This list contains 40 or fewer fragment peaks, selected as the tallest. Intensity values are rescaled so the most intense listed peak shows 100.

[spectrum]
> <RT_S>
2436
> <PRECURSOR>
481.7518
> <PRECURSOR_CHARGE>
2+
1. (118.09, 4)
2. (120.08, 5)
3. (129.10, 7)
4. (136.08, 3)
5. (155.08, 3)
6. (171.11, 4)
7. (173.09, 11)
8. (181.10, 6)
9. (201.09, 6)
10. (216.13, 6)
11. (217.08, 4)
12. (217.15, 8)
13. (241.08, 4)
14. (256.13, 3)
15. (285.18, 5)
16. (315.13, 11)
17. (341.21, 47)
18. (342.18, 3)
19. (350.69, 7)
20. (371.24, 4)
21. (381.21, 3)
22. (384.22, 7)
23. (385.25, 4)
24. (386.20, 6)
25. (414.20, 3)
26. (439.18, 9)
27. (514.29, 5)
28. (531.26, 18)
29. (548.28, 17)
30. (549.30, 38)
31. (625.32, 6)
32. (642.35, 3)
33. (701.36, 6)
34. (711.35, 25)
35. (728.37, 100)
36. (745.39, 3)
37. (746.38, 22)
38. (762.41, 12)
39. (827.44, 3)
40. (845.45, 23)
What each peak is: 381.21 y3+, 549.30 y5+, 762.41 y7+, 201.09 b2+, 315.13 b3+, 414.20 b4+, 745.39 y7-NH3+, 173.09 a2+, 386.20 a4+, 120.08 imm. F
Top candidate: AENVPASKF (secure, 99%)
PTMs: none | Matched intensity: 21% | Source protein: Guanine nucleotide exchange factor subunit RIC1 (RIC1, Q4ADV7) | Organism: Homo sapiens | Neutral mass: 961.489 Da

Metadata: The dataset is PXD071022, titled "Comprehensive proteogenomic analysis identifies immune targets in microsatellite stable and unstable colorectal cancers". Species sampled: Homo sapiens. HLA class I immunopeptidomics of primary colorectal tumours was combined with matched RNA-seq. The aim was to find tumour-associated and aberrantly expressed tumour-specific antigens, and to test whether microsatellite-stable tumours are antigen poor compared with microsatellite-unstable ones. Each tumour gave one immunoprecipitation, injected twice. The sample: material: primary tumor tissue (large intestine); clinical group: colorectal adenocarcinoma; extract: HLA class I peptides (W6/32 immunoprecipitation). The workflow contained no protease digestion step. Instrument for these spectra: Orbitrap Ascend.